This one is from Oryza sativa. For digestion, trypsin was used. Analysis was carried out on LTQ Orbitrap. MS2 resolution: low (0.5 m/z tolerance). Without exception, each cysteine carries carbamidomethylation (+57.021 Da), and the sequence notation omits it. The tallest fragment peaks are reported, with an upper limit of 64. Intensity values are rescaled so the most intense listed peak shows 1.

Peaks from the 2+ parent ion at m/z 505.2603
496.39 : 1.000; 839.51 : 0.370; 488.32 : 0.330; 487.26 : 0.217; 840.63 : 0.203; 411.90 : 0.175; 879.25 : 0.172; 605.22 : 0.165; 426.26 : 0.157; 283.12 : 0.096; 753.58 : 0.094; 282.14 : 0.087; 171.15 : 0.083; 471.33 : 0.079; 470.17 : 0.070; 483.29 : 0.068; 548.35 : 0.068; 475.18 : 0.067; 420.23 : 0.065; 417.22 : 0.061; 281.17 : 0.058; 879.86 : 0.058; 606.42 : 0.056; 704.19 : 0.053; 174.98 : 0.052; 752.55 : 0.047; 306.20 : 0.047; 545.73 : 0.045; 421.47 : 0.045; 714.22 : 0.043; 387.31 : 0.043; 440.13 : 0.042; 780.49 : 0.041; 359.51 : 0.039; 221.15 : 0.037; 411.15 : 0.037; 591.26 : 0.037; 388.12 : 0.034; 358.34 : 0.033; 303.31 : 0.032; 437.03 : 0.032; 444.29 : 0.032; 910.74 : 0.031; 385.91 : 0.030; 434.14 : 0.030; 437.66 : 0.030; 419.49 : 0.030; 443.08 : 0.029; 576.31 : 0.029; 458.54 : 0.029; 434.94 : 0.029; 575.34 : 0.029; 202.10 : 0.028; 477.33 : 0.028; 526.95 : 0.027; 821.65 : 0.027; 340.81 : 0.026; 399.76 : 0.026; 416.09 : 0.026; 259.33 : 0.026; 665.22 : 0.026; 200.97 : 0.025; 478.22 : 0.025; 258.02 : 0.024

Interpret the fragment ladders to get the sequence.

The precursor has m/z 505.2603 and charge 2+, which gives a neutral mass of 1008.506 Da.

y ladder as read from the C-terminus, with water plus a proton (19.018) as the base:
y1 174.98: +155.96 = R
y2 306.20: +131.22 = M
y4 548.35: +242.15 = possibly E + L/I, or K/Q + N (order not shown)
y5 605.22: +56.87 = G
y7 839.51: +234.29 = possibly A + Y, or F + S, or H + P, or M(+15.99) + S (order not shown)
Subtract the last y ion from the whole peptide (MH+): 170.00 = possibly A + V, or G + L/I (order not shown)

b series, read from the N-terminus, beginning at a proton (1.007):
b2 171.15: +170.14 = possibly A + V, or G + L/I (order not shown)
b3 258.02: +86.87 = S
b? 591.26: +333.24 = possibly F + W, or M(+15.99) + W (order not shown)
b? 704.19: +112.93 = L/I
Difference between MH+ less water and the last b ion: 287.31 = possibly M + R, or T + W (order not shown)

Joining the ladders at b 258.02 and y 605.22: 147.28 = F
Joining the ladders at b 591.26 and y 548.35: 129.09 = E

That gives <170.14>SFGELMR; these steps do not settle the rest. L = Leu or Ile.

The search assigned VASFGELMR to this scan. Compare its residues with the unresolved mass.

The gap of 170.14 is VA, calculated 170.106.
Calculated mass 1008.506 Da; observed 1008.506 Da.

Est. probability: 0.99
Fragment assignments: {"171.15": "b2", "174.98": "y1", "258.02": "b3", "306.20": "y2", "387.31": "b4-H2O", "444.29": "b5-H2O", "496.39": "precursor-H2O++", "548.35": "y4", "591.26": "b6", "605.22": "y5", "704.19": "b7", "839.51": "y7", "840.63": "y7 isotope"}